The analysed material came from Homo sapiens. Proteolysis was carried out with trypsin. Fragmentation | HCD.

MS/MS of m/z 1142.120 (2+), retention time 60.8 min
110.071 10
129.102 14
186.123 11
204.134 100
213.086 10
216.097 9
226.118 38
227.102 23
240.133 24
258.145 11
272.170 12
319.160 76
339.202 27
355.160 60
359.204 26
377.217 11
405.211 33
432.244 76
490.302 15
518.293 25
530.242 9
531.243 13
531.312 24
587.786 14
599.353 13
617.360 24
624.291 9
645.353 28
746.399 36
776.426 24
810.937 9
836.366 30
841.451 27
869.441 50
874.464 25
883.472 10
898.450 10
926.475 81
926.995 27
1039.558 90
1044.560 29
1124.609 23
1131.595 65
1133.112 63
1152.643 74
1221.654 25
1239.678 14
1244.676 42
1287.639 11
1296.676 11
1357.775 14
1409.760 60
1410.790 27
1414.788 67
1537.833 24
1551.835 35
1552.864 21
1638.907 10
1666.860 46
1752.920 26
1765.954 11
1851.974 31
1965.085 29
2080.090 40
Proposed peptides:
#1 GSLFLVDHGILSGIQTNVIN(deam)GK [almost certain, 99%]
Modified residues: deamidation on N20
Calculated monoisotopic mass: 2282.2270 Da
Cleavages seen: 18 of 21
Taxon: Homo sapiens
Measured neutral mass: 2282.225 Da
Stretches of unproven order: G1-L3, G21-K22
Identified fragments: 110.071 H immonium; 129.102 y_1-H2O; 186.123 y_2-H2O; 204.134 y_2; 216.097 internal TN; 240.133 b_3-H2O; 258.145 b_3; 319.160 y_3; 377.217 a_4; 405.211 b_4; 432.244 y_4; 490.302 a_5; 518.293 b_5; 531.312 y_5; 599.353 b_6-H2O; 617.360 b_6; 645.353 y_6; 746.399 y_7; 776.426 y_15++; 810.937 b_16-H2O++; 841.451 a_8; 869.441 b_8; 874.464 y_8; 883.472 y_17++; 926.475 b_9; 1039.558 b_10; 1044.560 y_10; 1131.595 y_11; 1133.112 precursor-H2O++; 1152.643 b_11; 1221.654 b_12-H2O; 1239.678 b_12; 1244.676 y_12; 1296.676 b_13; 1357.775 y_13; 1409.760 b_14; 1414.788 y_14; 1537.833 b_15; 1551.835 y_15; 1638.907 b_16; 1666.860 y_16; 1752.920 b_17; 1765.954 y_17; 1851.974 b_18; 1965.085 b_19; 2080.090 b_20